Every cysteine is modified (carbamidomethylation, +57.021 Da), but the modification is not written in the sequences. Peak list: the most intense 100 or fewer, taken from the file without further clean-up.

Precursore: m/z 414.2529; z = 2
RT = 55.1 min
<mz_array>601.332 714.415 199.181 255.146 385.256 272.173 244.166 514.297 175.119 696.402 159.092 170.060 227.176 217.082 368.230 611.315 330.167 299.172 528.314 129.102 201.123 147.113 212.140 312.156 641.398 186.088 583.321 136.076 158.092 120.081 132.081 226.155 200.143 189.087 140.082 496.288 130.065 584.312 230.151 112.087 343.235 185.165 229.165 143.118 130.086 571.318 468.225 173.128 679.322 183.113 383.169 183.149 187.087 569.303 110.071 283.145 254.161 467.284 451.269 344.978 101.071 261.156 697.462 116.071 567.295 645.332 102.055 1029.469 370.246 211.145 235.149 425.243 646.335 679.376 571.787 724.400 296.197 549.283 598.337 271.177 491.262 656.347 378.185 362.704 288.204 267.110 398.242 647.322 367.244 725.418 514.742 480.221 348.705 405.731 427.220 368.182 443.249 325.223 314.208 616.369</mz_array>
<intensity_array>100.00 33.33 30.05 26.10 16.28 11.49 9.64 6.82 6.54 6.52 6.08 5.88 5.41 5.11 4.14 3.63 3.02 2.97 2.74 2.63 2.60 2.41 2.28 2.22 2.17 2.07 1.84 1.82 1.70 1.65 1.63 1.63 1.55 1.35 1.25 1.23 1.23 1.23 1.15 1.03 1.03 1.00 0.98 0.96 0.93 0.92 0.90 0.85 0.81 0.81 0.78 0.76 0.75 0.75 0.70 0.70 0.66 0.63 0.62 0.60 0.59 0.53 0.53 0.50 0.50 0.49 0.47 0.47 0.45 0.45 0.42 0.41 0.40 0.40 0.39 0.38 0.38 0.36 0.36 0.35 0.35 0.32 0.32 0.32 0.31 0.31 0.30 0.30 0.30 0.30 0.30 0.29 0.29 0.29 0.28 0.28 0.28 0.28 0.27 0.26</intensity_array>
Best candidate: ILSELPR (low, 50%); or LISELPR (low, 50%)
Fragment annotation (first sequence): y1 = 175.119, y2 = 272.173, y3 = 385.256, y4 = 514.297, y5 = 601.332, y6 = 714.415, b2 = 227.176, b3 = 314.208, b4 = 443.249, y1-17 = 158.092, y2-18 = 254.161, y2-17 = 255.146, y3-18 = 367.244, y3-17 = 368.230, y4-18 = 496.288, y5-18 = 583.321, y6-18 = 696.402, y6-18^2+ = 348.705, b3-18 = 296.197, b4-18 = 425.243, a2 = 199.181, internal LS-28 = 173.128, internal LS-18 = 183.113, internal LP-28 = 183.149, internal SE-28 = 189.087, internal LS = 201.123, internal LP = 211.145, internal SE = 217.082, internal LSE-18 = 312.156, internal LSE = 330.167, internal SELP = 427.220, immonium E = 102.055, immonium R-17 = 112.087

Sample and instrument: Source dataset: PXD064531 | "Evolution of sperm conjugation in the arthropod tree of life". Conditions of this sample: organism: Cuerna striata; material: spermatostyles (pooled from several males); extract: SDS-PAGE gel slice, in-gel tryptic digest; fraction: gel slice 2. Digestion: trypsin. Data acquired on Orbitrap Fusion Lumos.